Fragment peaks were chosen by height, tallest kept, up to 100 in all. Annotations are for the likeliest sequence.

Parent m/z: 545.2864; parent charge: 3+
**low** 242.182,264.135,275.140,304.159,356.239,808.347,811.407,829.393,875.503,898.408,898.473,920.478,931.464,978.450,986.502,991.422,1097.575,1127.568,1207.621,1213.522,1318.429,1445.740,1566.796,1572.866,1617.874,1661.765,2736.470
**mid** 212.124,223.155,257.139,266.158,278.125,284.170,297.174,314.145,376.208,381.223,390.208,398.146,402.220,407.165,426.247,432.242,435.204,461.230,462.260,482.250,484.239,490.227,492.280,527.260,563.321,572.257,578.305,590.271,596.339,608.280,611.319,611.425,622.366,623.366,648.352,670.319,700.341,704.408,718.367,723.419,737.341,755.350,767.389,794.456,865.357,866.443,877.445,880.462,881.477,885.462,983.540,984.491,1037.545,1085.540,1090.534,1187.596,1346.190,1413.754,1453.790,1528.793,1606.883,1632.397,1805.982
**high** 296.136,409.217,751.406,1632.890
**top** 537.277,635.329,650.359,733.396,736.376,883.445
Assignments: 284.17 y2 +HK, 578.31 y4 +FF, 635.33 y5 +G, 736.38 y6 +T, 883.45 y7 +F, 984.49 y8 +T, 1097.58 y9 +L, 296.14 b3 +SAH, 409.22 b4 +L, 537.28 b5 +Q, 650.36 b6 +L, 751.41 b7 +T, 376.21 b7(2+), 898.47 b8 +F, 266.16 y2-H2O, 718.37 y6-H2O, 484.24 y8-NH3(2+), 1207.62 y10-H2O, 1528.79 y13-H2O, 278.13 b3-H2O, 733.40 b7-H2O, 880.46 b8-H2O, 381.22 a4, 622.37 a6
Best hit: SAHLQLTFTGFFHK - confident, 99%
Elemental formula: C78H112N20O19 | Explained intensity: 60% | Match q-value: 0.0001 | From protein: Polycomb protein Suz12 (Suz12, Q80U70) | Measured neutral mass: 1632.837 Da | Peptide ends: one end was not made by the enzyme

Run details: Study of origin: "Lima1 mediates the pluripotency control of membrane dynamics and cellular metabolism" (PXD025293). Sample organism: Mus musculus. Experimental condition: treatment: proximity-dependent biotinylation of Lima1 interactors; extract: anti-biotin antibody enrichment of biotinylated peptides. Peptides were generated by digestion with trypsin. Instrument used: timsTOF Pro. Note that fragments of known charge are reported as if singly charged.